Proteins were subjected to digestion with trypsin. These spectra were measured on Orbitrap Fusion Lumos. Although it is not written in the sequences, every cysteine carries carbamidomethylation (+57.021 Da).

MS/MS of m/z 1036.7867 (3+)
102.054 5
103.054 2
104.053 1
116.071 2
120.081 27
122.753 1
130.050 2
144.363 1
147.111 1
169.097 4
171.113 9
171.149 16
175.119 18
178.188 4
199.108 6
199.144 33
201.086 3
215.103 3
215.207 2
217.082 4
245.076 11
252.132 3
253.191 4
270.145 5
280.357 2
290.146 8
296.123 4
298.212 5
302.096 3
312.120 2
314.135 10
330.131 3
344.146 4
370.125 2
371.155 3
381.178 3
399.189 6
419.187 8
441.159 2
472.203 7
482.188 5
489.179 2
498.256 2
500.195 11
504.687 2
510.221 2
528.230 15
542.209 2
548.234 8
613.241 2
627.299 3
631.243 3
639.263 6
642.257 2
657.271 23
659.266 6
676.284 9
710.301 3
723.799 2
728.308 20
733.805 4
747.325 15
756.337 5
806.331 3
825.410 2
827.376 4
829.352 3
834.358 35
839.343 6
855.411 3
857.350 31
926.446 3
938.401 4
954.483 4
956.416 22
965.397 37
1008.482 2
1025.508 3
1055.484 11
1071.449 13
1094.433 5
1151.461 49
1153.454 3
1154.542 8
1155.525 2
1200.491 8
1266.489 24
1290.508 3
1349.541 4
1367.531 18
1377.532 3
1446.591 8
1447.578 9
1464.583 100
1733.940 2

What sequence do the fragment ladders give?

The 3+ precursor at m/z 1036.7867 corresponds to a neutral mass of 3107.338 Da.

y ions read from the C-terminal end; the starting point is water plus a proton (19.018):
y1 175.119: +156.101 = R
y2 290.146: +115.027 = D
y3 419.187: +129.041 = E
y4 548.234: +129.047 = E
y5 676.284: +128.050 = Q
y6 747.325: +71.041 = A
y7 834.358: +87.033 = S
y8 965.397: +131.039 = M
y9 1094.433: +129.036 = E
y10 1151.461: +57.028 = G
y11 1266.489: +115.028 = D
y12 1367.531: +101.042 = T
y13 1464.583: +97.052 = P
From the final y ion to the full peptide (MH+): 1643.76 = a gap (residues unknown)

b ions: N-terminus first, starting mass one proton (1.007):
b2 199.144: +198.137 = a gap consistent with V + V
b3 298.212: +99.068 = V
b(n) 954.483: +656.271 = a gap (residues unknown)
b(n) 1025.508: +71.025 = A

Joining the ladders at b 1025.508 and y 1464.583: 619.26 = a gap (residues unknown)

Combined: [gap 198.137]V[gap 656.271]A[gap 619.26]PTDGEMSAQEEDR. These steps give only the mass of each gap.

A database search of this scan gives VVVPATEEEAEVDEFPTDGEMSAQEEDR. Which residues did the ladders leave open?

198.137: VV, 198.137 by calculation
656.271: PATEEE, 656.265 by calculation
619.26: EVDEF, 619.249 by calculation
Total: 3107.340 Da calculated, 3107.338 Da from the precursor.

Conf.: near certain
Fragment assignments:
  102.054 Imm-E
  104.053 Imm-M
  120.081 Imm-F
  169.097 int. PA
  171.113 int. PT-CO
  171.149 a2
  175.119 y1
  199.108 int. PT
  199.144 b2
  201.086 int. EA
  215.103 int. VD
  217.082 int. TD
  245.076 int. DE
  252.132 int. PAT-H2O
  270.145 int. PAT
  290.146 y2
  296.123 int. PTD-H2O
  298.212 b3
  302.096 int. DGE
  314.135 int. PTD
  330.131 y5-NH3++
  344.146 int. EVD
  371.155 int. PTDG
  399.189 int. PATE
  419.187 y3
  489.179 int. TEEE
  500.195 int. PTDGE
  528.230 int. PATEE
  548.234 y4
  657.271 int. PATEEE
  659.266 y5-NH3
  676.284 y5
  723.799 y13-H2O++
  747.325 y6
  806.331 y14++
  834.358 y7
  954.483 b9
  965.397 y8
  1025.508 b10
  1094.433 y9
  1151.461 y10
  1266.489 y11
  1367.531 y12
  1446.591 y13-H2O
  1464.583 y13